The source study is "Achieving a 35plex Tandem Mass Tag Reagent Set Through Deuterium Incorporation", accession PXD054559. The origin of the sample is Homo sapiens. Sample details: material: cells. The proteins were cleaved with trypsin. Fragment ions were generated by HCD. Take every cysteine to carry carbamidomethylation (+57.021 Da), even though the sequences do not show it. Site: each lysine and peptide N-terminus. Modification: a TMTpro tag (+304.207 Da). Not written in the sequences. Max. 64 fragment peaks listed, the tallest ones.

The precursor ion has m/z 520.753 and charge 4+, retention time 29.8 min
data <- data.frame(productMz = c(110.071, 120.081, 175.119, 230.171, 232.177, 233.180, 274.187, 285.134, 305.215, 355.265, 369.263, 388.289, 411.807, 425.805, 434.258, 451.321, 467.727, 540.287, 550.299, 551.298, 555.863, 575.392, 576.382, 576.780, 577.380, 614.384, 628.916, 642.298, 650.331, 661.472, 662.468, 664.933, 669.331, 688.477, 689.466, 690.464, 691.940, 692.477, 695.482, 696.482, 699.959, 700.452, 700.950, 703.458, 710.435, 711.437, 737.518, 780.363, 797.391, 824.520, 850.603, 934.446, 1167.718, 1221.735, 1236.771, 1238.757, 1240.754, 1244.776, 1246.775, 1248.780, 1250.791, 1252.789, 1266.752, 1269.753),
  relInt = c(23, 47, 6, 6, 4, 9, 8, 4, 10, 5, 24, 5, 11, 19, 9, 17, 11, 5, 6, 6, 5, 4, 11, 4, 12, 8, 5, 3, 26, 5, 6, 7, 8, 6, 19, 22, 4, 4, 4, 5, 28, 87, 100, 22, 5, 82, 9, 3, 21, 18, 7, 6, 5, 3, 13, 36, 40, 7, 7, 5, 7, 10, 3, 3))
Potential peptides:
  ETDFMAFHQEHEVR: 0.99
Theoretical neutral mass: 2078.9805 Da | Share of listed intensity explained: 20% | Backbone bonds with an ion: 9 of 13 | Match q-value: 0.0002 | Protein: SUN domain-containing protein 1 (SUN1, O94901) | Observed mass: 2078.983 Da | Order taken from the database: T2-D3, A6-F7, H8-Q9, H11-E12
Fragment assignments: 175.119 [y1], 274.187 [y2], 540.287 [y4], 669.331 [y5], 934.446 [y7], 467.727 [y7++], 576.780 [y9++], 434.258 [b1], 650.331 [b3], 797.391 [b4], 780.363 [y6-NH3], 110.071 [imm H], 120.081 [imm F], 305.215 [whole tag]